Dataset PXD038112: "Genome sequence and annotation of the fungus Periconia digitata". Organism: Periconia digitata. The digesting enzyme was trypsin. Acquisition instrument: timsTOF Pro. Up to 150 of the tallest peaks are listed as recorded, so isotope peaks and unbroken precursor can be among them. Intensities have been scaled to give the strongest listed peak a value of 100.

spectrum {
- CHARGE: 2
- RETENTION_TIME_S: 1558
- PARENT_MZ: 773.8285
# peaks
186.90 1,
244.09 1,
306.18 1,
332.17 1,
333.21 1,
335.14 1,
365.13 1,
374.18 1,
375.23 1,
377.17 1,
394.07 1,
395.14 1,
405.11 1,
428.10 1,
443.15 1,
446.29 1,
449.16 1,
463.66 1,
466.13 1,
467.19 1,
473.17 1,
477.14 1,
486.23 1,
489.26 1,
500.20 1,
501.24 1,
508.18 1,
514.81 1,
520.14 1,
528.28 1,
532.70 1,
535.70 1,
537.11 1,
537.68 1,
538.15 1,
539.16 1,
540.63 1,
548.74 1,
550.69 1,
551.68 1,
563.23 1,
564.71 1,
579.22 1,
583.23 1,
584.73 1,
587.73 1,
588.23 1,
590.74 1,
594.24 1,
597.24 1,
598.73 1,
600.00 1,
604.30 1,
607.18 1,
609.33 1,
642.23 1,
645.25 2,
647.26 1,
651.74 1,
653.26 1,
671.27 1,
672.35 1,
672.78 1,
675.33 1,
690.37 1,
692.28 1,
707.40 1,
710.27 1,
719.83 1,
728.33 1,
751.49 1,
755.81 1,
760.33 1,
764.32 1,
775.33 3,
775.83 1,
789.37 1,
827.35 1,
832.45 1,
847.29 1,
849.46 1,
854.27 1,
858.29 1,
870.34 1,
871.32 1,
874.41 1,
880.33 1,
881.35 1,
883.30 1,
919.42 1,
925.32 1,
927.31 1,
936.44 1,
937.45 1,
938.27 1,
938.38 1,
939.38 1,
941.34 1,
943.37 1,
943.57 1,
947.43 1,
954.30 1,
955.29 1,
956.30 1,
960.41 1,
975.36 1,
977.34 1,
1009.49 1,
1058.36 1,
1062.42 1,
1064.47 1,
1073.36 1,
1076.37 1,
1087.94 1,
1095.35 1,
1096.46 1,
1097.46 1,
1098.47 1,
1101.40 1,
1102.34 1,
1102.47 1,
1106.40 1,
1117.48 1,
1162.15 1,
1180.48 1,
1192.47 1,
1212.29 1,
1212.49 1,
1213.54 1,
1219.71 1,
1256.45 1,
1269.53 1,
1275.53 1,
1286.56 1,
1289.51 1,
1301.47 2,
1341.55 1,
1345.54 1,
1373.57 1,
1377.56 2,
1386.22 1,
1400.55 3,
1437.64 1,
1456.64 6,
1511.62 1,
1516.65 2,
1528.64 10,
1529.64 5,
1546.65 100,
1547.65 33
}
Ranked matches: {"AVANEC[Carbamidomethyl]AANFISVK + an iron(III) ion in place of three protons (+52.911 Da) (site open)": 0.40, "another sequence or form": 0.60}
Peak annotations:
1546.65	precursor
1547.65	precursor iso1
1400.55	b13
1301.47	b12
707.40	y6
333.21	y3
653.26	y11++
1009.49	y9
538.15	b5
954.30	b9
832.45	y8-NH3
587.73	y10-NH3++
446.29	y4
520.14	b5-H2O